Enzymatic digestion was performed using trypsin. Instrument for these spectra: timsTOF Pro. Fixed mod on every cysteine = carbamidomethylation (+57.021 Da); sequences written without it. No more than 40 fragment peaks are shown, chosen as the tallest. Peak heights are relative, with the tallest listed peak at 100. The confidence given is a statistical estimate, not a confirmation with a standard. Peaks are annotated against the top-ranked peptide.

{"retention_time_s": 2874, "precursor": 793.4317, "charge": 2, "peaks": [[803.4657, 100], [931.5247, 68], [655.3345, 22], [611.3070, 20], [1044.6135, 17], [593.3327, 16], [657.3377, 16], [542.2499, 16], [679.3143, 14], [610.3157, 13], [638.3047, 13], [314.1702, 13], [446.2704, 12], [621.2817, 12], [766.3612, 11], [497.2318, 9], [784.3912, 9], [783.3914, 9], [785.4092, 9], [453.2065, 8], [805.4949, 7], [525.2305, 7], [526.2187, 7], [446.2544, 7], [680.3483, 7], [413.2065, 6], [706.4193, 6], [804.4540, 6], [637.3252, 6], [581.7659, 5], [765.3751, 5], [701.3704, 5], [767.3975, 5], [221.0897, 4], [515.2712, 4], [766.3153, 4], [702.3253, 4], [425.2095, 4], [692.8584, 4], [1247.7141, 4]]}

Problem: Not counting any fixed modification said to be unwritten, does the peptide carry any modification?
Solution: Nope.

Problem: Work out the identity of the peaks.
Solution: y4 = 446.27, y5 +F = 593.33, y6 +I = 706.42, y7 +P = 803.47, y8 +Q = 931.52, y9 +I = 1044.61, y12++ +ENN = 701.37, b3 +LAE = 314.17, b5 +NN = 542.25, b6 +I = 655.33, b7 +Q = 783.39, y12-NH3++ = 692.86, b5-NH3 = 525.23, b6-H2O = 637.33, b6-NH3 = 638.30, b7-H2O = 765.38, b7-NH3 = 766.36

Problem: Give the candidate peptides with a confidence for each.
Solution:
1) LAENNIQPIFAVTR (confidence 99%)

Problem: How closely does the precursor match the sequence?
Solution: The computed m/z is 793.4385; the error is therefore -8.5 ppm.